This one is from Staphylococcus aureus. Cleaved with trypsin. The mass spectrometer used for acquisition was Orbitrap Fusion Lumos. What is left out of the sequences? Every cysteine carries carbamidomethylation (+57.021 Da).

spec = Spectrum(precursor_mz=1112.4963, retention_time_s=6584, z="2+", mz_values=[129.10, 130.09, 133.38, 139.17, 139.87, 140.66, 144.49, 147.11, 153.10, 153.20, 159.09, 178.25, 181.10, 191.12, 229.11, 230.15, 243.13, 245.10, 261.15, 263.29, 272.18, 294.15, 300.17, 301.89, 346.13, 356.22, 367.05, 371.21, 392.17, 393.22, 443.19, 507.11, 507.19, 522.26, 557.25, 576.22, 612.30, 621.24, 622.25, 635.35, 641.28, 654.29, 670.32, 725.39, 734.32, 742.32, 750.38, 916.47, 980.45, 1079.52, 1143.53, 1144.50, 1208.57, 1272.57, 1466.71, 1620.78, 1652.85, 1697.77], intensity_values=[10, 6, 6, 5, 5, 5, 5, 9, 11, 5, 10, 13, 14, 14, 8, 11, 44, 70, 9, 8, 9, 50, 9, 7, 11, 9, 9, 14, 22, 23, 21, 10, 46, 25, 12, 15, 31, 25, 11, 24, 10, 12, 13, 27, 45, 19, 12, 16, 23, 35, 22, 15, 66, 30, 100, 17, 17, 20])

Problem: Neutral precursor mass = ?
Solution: From (m/z − 1.00728) × 2 we get 2222.978 Da.

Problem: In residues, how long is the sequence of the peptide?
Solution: A total of 18 residues.

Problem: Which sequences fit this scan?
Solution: AFPM[Oxidation]FDNIEYTEDIEVM[Oxidation]K (prob. 0.99)

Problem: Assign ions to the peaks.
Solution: 147.11 -> y1 +K | 294.15 -> y2 +M[Oxidation] | 393.22 -> y3 +V | 522.26 -> y4 +E | 635.35 -> y5 +I | 750.38 -> y6 +D | 1143.53 -> y9 +YTE | 1272.57 -> y10 +E | 129.10 -> y1-H2O | 130.09 -> y1-NH3 | 230.15 -> y2-CH4SO | 916.47 -> y8-CH4SO | 1208.57 -> y10-CH4SO | 191.12 -> a2 | 346.13 -> internal TED | 392.17 -> internal FPM[Oxidation] | 507.19 -> internal PM[Oxidation]FD | 621.24 -> internal PM[Oxidation]FDN | 734.32 -> internal PM[Oxidation]FDNI